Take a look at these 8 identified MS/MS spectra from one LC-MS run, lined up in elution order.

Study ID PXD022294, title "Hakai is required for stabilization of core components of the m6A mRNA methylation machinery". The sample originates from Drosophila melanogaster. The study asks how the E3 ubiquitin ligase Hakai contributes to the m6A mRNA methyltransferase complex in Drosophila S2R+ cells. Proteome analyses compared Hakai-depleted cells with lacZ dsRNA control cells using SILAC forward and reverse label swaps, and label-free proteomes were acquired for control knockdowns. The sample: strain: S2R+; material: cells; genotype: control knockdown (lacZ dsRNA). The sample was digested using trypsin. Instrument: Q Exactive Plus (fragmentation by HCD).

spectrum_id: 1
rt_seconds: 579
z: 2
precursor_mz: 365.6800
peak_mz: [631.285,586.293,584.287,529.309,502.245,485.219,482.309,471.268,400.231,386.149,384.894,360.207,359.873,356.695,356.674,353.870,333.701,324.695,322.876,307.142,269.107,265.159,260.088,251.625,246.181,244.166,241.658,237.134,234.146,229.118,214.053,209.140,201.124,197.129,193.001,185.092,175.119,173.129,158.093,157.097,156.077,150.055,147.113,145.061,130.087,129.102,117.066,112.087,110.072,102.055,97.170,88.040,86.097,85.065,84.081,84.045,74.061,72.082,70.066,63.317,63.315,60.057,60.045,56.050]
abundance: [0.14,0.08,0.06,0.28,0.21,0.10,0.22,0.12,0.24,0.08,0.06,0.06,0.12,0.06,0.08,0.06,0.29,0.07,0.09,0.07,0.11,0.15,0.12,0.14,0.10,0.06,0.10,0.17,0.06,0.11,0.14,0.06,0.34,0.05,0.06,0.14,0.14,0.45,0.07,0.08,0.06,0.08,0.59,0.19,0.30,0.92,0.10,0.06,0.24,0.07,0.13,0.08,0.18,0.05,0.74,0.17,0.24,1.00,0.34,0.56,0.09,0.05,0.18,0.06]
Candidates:
  SGDAPQR (probable, 90%)
Taxon: Drosophila melanogaster
Annotation: {"P immonium": 70.066, "y3": 400.231, "b2": 145.061, "a1": 60.045, "Q-NH3 immonium": 84.045, "y1": 175.119, "b3": 260.088, "y4": 471.268, "a2": 117.066, "parent-H2O++": 356.674, "y5": 586.293, "D immonium": 88.040, "y1-NH3": 158.093, "R-NH3 immonium": 112.087}

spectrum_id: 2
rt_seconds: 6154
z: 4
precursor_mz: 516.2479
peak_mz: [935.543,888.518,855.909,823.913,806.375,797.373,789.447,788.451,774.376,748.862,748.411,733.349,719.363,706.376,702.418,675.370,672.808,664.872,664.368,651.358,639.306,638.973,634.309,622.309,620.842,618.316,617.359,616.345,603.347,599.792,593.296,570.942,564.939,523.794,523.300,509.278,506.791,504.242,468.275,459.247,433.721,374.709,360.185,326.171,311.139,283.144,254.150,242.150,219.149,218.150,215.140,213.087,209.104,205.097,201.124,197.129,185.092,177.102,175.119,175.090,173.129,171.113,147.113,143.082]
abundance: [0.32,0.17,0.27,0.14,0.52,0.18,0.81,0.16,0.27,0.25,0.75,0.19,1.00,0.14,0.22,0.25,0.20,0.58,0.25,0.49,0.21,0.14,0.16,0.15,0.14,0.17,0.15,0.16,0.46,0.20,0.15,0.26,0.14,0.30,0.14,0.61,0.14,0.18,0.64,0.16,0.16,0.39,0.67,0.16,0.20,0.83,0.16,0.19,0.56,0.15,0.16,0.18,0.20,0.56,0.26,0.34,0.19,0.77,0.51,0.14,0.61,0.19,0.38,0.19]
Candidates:
  FGFVDTQKEDM[Oxidation]PPEHIR (confident, 99%)
Annotation: {"a2": 177.102, "y6": 748.411, "b2": 205.097, "y13++": 806.375, "y1": 175.119, "y5": 651.358, "y6++": 374.709, "y13-CH4SO++": 774.376, "y14++": 855.909, "y14+++": 570.942, "y12++": 748.862, "y16+++ isotope": 639.306, "y13-H2O++": 797.373, "y10++": 634.309, "y14-CH4SO++": 823.913, "y16+++": 638.973}

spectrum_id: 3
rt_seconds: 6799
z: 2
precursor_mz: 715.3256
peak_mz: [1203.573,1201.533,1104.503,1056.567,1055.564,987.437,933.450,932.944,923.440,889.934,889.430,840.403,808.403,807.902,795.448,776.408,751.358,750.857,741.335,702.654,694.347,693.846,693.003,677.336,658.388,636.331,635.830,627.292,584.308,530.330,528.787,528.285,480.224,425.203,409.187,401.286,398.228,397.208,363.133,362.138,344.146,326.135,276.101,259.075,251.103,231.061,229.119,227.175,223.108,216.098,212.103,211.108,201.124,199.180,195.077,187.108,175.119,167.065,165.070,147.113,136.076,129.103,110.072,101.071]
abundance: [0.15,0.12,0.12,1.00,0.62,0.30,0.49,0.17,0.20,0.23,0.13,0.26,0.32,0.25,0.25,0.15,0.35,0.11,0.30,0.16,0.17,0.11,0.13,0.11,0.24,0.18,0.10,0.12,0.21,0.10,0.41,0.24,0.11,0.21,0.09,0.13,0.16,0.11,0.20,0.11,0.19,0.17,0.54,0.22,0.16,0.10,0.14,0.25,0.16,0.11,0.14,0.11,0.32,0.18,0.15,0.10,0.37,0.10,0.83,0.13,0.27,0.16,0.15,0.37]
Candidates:
  EVDVM[Oxidation]VNFASM[Oxidation]R (confident, 99%)
Annotation: {"y1": 175.119, "a2": 201.124, "y6": 741.335, "y8": 987.437, "y7": 840.403, "b4-H2O": 425.203, "y8-CH4SO": 923.440, "b3": 344.146, "b3-H2O": 326.135, "y7-CH4SO": 776.408, "b2": 229.119, "y5": 627.292, "y10": 1201.533, "y4": 480.224, "b2-H2O": 211.108, "y6-CH4SO": 677.336, "y3": 409.187}

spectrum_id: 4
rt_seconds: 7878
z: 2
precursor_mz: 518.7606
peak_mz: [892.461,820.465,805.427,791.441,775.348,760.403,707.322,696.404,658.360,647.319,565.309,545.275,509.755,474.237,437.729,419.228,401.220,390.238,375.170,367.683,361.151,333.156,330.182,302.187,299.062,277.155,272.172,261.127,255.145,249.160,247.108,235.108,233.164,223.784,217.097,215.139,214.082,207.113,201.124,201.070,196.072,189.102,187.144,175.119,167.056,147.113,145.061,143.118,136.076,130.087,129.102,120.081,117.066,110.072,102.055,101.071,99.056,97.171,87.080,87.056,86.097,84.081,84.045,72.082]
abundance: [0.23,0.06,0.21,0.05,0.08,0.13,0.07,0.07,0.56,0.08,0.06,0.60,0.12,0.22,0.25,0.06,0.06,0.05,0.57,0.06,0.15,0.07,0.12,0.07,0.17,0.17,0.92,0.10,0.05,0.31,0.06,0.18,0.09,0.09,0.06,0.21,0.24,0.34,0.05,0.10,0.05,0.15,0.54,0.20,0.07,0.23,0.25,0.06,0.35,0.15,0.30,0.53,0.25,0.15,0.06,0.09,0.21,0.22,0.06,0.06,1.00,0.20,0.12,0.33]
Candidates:
  GSSFLAVC[Nethylmaleimide]K (confident, 99%)
Taxon: Drosophila melanogaster
Annotation: {"L/I immonium": 86.097, "y4": 545.275, "y2": 375.170, "y5": 658.360, "F immonium": 120.081, "int SF-CO": 207.113, "V immonium": 72.082, "y1-H2O": 129.102, "a2": 117.066, "y7-H2O++": 437.729, "b2": 145.061, "b3-H2O": 214.082, "y7": 892.461, "y1": 147.113, "y3": 474.237, "y6": 805.427, "K-NH3 immonium": 84.081, "int SF": 235.108, "y1-NH3": 130.087, "b4-H2O": 361.151, "parent-H2O++": 509.755, "int SF-H2O": 217.097, "int SFLA": 419.228}

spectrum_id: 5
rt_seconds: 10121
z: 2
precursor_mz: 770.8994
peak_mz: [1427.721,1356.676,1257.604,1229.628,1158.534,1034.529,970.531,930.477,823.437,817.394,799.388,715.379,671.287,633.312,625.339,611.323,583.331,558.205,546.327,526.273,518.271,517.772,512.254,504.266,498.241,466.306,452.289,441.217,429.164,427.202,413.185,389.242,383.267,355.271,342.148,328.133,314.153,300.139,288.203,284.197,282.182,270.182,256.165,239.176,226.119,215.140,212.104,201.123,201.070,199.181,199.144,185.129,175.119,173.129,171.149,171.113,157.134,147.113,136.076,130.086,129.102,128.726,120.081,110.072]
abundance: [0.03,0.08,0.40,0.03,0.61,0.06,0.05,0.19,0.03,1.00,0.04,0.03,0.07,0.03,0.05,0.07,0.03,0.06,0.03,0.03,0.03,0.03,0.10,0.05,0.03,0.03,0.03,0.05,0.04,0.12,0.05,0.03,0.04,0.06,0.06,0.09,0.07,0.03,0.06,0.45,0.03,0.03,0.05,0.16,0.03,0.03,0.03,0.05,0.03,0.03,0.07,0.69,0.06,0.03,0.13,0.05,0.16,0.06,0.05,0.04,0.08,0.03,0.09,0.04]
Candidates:
  IAVVC[Nethylmaleimide]IPSEDELK (confident, 99%)
Annotation: {"y7": 817.394, "b2": 185.129, "y9": 1158.534, "b3": 284.197, "y10": 1257.604, "y8": 930.477, "a2": 157.134, "int VV-CO": 171.149, "int VVC[Nethylmaleimide]": 427.202, "int VC[Nethylmaleimide]": 328.133, "y1-H2O": 129.102, "y11": 1356.676, "int PSEDEL": 671.287, "int C[Nethylmaleimide]I-CO": 314.153, "int VV": 199.144, "b5": 611.323, "a4": 355.271, "int PSEDE": 558.205, "y1": 147.113, "int C[Nethylmaleimide]I": 342.148, "int VC[Nethylmaleimide]I": 441.217, "y4": 504.266, "int AV": 171.113, "b4": 383.267, "int PSED": 429.164, "y7-H2O": 799.388, "y1-NH3": 130.086, "int AVVC[Nethylmaleimide]": 498.241, "int AVV": 270.182, "y12": 1427.721, "int VC[Nethylmaleimide]-CO": 300.139, "y3": 389.242, "a5": 583.331, "y5": 633.312}

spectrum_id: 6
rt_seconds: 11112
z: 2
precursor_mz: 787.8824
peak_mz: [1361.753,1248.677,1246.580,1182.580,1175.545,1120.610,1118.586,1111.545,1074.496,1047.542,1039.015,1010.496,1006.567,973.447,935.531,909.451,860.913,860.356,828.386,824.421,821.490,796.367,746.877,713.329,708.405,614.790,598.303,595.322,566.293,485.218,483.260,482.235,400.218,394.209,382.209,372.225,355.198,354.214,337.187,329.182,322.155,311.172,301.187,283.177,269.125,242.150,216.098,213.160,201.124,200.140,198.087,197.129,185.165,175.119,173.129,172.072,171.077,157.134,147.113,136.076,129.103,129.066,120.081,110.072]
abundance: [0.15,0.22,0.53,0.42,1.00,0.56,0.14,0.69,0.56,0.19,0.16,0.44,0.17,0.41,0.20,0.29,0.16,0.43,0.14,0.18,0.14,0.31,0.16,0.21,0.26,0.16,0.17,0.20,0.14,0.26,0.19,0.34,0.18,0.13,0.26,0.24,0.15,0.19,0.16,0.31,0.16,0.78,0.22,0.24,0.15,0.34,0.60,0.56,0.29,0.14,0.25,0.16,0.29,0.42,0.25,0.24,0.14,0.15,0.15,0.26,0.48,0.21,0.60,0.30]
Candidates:
  GASLATTLM[Oxidation]DLYM[Oxidation]R (confident, 99%)
Taxon: Drosophila melanogaster
Annotation: {"y9": 1175.545, "b4-H2O": 311.172, "y9-CH4SO": 1111.545, "b3": 216.098, "y8": 1074.496, "y10": 1246.580, "y8-CH4SO": 1010.496, "y6": 860.356, "y10-CH4SO": 1182.580, "y1": 175.119, "y7": 973.447, "y6-CH4SO": 796.367, "b4": 329.182, "y7-CH4SO": 909.451, "b5-H2O": 382.209, "y3": 485.218, "Y immonium": 136.076, "b3-H2O": 198.087, "a5": 372.225, "a4": 301.187, "y5": 713.329, "b2": 129.066, "b6-H2O": 483.260, "b5": 400.218, "y4": 598.303, "y2": 322.155, "y10-H2O++": 614.790}

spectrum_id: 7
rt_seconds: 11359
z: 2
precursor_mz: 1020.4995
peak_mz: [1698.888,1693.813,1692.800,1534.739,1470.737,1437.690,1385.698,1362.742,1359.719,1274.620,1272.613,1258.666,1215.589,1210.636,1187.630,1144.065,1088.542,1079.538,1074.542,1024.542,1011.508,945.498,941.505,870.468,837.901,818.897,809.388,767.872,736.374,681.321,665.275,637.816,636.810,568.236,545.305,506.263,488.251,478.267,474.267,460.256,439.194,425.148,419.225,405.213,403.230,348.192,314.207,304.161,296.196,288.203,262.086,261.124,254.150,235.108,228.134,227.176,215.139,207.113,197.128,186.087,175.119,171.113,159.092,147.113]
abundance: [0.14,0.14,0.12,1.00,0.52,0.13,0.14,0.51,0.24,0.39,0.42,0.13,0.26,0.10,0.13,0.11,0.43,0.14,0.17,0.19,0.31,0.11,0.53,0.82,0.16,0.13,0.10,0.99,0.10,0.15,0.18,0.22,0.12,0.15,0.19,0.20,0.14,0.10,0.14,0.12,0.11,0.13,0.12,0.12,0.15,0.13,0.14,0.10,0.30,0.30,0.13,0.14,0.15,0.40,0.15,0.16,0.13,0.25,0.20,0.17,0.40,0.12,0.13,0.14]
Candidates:
  SFIGTPYWM[Oxidation]APEVAAVER (confident, 99%)
Taxon: Drosophila melanogaster
Annotation: {"y13": 1534.739, "y13++": 767.872, "y8": 870.468, "y9": 941.505, "y13-CH4SO": 1470.737, "y10": 1088.542, "b2": 235.108, "y1": 175.119, "y11": 1274.620, "a2": 207.113, "y11++": 637.816, "b5": 506.263, "y10-CH4SO": 1024.542, "y5": 545.305, "int PYWM[Oxidation]A": 665.275, "y15-H2O++": 837.901, "y3": 403.230, "b5-H2O": 488.251, "y4": 474.267, "y15 isotope": 1693.813, "int PY": 261.124, "b3": 348.192, "y12": 1437.690, "W immonium": 159.092, "b4": 405.213, "y15": 1692.800, "int IG": 171.113, "y14-H2O++": 809.388, "a5": 478.267, "y2": 304.161}

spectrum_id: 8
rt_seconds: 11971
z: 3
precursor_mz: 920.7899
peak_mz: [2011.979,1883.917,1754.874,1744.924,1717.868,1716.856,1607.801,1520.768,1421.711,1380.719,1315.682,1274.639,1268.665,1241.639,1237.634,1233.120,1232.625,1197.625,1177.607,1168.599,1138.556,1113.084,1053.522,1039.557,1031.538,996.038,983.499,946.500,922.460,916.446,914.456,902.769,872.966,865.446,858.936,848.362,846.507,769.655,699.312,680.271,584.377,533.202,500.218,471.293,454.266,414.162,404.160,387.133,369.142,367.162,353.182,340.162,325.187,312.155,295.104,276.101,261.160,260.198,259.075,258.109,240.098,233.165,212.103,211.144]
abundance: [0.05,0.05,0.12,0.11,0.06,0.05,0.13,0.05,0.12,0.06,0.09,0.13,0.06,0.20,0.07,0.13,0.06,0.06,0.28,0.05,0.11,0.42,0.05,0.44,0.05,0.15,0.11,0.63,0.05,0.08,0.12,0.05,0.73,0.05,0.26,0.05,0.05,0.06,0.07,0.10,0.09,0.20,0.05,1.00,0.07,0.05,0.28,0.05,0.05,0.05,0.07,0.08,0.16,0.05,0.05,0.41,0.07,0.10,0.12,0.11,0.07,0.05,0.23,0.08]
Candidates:
  EQLM[Oxidation]QALVDPGPDLVVC[Nethylmaleimide]DEGHLLK (probable, 90%)
Taxon: Drosophila melanogaster
Annotation: {"y15++": 858.936, "y9": 1138.556, "b2": 258.109, "y2": 260.198, "y16++": 916.446, "b6-H2O": 699.312, "b3-H2O": 353.182, "y10": 1237.634, "b2-H2O": 240.098, "y15 isotope": 1717.868, "y15": 1716.856, "b4-H2O": 500.218}
Apparently also in the isolation window: M[Oxidation]QQEFSVFPNSETVRDYVIPNLK (3+, m/z 919.79): b2 276.101, b3 404.160, y4 471.293, b4 533.202, y5 584.377, b5 680.271, y7 846.507, y15 1744.924